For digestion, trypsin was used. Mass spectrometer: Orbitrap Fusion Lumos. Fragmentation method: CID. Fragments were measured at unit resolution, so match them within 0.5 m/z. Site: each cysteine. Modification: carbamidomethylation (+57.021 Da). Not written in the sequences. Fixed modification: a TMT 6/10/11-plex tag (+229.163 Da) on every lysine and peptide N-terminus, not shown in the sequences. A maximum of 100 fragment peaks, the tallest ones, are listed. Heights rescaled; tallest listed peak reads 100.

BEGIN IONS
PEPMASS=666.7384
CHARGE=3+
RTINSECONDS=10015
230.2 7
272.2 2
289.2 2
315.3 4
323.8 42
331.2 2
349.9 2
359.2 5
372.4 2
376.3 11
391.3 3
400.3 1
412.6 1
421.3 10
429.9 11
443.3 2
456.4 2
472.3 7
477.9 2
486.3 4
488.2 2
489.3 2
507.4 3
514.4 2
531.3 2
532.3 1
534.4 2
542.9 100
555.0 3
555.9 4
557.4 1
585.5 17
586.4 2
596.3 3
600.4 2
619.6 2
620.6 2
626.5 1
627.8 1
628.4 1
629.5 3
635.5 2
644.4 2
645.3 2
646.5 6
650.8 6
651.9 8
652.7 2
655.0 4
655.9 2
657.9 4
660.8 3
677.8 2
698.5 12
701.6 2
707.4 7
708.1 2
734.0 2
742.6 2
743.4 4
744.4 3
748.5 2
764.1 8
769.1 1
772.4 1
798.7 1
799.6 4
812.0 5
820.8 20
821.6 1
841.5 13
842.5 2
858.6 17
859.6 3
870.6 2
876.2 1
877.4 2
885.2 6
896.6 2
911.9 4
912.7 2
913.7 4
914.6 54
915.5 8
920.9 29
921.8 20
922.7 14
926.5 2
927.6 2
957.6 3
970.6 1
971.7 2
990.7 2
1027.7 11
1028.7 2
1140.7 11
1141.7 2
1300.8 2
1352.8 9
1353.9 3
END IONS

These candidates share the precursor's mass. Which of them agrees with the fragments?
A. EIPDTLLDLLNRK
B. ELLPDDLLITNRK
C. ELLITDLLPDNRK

Candidate C, ELLITDLLPDNRK. b and y ions matched: 11 for A, 13 for B and 25 for C.

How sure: 0.99
Interpreted peaks: 323.8 (y3^2), 331.2 (a1), 359.2 (b1), 376.3 (y1), 429.9 (y5^2), 472.3 (b2), 486.3 (y6^2), 542.9 (y7^2), 585.5 (b3), 586.4 (b3 M+1), 600.4 (y8^2), 619.6 (b9^2), 629.5 (y3-17), 646.5 (y3), 698.5 (b4), 707.4 (y10^2), 764.1 (y11^2), 799.6 (b5), 820.8 (y12^2), 841.5 (y5-17), 842.5 (y5-17 M+1), 858.6 (y5), 859.6 (y5 M+1), 914.6 (b6), 915.5 (b6 M+1), 971.7 (y6), 1027.7 (b7), 1028.7 (b7 M+1), 1140.7 (b8), 1141.7 (b8 M+1), 1300.8 (y9), 1352.8 (b10), 1353.9 (b10 M+1)